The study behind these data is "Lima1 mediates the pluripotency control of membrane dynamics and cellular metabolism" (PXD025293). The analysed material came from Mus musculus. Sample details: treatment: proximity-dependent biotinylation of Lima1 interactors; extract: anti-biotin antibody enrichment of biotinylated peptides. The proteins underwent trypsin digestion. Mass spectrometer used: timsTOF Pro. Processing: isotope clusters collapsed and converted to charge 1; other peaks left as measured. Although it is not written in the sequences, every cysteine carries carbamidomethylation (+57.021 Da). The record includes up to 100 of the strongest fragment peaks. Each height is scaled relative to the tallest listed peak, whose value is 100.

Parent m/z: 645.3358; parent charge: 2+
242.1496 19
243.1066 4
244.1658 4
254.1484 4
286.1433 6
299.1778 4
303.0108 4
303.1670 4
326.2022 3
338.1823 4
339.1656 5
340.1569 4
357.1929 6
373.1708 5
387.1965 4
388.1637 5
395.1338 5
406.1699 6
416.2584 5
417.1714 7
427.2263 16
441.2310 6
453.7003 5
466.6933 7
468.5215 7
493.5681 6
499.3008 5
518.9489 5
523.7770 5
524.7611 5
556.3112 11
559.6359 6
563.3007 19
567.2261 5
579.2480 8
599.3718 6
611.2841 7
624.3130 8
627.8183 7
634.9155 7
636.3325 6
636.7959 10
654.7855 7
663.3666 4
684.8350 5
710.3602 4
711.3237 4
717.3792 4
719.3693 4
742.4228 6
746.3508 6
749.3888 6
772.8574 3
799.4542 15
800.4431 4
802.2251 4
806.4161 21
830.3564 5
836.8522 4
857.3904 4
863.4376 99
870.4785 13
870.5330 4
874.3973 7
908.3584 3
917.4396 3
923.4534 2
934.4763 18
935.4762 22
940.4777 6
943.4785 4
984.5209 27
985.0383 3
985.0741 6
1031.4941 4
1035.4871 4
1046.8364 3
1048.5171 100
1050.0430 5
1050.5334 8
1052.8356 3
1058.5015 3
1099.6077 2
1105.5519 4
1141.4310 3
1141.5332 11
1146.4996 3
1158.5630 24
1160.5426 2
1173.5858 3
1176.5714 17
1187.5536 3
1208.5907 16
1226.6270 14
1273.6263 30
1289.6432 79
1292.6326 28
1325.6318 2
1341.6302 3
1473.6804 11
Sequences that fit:
- IQNAGGSVM(ox)IQR [0.99]
PTMs: oxidation on M9
Elemental formula: C52H92N18O18S
Monoisotopic mass: 1288.6558 Da
Intensity explained: 47%
Backbone bonds with an ion: 8 of 11
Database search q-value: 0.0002
Measured neutral mass: 1288.657 Da
Order not shown by the fragments: S7-V8, I10-R12
Ion assignments: 416.2584 y_3; 563.3007 y_4; 749.3888 y_6; 806.4161 y_7; 863.4376 y_8; 934.4763 y_9; 1048.5171 y_10; 524.7611 y_10^2; 1176.5714 y_11; 242.1496 b_2; 427.2263 b_4; 874.3973 b_9; 742.4228 y_7-CH4SO; 870.4785 y_9-CH4SO; 917.4396 y_9-NH3; 984.5209 y_10-CH4SO; 1031.4941 y_10-NH3; 1158.5630 y_11-H2O; 338.1823 b_3-H2O; 339.1656 b_3-NH3; 611.2841 b_7-NH3; 857.3904 b_9-NH3; 636.3325 precursor-H2O^2; 243.1066 int(NAG); 935.4762 y_9 iso1